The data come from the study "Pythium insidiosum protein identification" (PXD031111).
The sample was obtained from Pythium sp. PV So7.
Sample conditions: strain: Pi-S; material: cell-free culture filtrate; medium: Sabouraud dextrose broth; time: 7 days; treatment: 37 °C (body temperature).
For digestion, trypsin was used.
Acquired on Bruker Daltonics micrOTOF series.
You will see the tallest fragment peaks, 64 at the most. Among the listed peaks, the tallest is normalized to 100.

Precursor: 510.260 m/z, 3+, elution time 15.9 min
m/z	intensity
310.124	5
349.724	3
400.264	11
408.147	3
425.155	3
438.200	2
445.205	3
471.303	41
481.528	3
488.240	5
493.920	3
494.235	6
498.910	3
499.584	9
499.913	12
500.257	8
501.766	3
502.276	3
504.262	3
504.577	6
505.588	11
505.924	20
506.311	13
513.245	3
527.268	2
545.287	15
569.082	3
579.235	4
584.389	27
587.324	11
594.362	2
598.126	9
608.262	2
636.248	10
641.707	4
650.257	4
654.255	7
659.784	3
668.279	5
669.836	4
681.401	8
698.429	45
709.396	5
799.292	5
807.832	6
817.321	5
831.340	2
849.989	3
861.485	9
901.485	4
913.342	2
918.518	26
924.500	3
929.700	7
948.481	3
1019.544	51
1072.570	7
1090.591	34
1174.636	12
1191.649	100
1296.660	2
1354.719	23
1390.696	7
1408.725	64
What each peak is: [(400.264, "y3"), (471.303, "y4"), (584.389, "y5"), (698.429, "y6"), (349.724, "y6(2+)"), (861.485, "y7"), (918.518, "y8"), (1019.544, "y9"), (1090.591, "y10"), (1191.649, "y11"), (1354.719, "y12"), (668.279, "b6"), (831.340, "b7"), (681.401, "y6-NH3"), (901.485, "y8-NH3"), (501.766, "y9-NH3(2+)"), (1072.570, "y10-H2O"), (1174.636, "y11-NH3"), (587.324, "y11-H2O(2+)"), (650.257, "b6-H2O"), (310.124, "a2"), (504.262, "precursor-H2O(3+)"), (504.577, "precursor-NH3(3+)")]
Best candidate: C[Propionamide]YTATGYNLARPK
Estimated probability: 85%
Modified residues: propionamide on C1; Chemical formula: C67H105N19O20S; Share of listed intensity explained: 61%; Cleavages seen: 10 of 12; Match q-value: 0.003; Protein: Elicitin (P43SY_010850, A0AAD5Q2V7); Order not shown by the fragments: R11-K13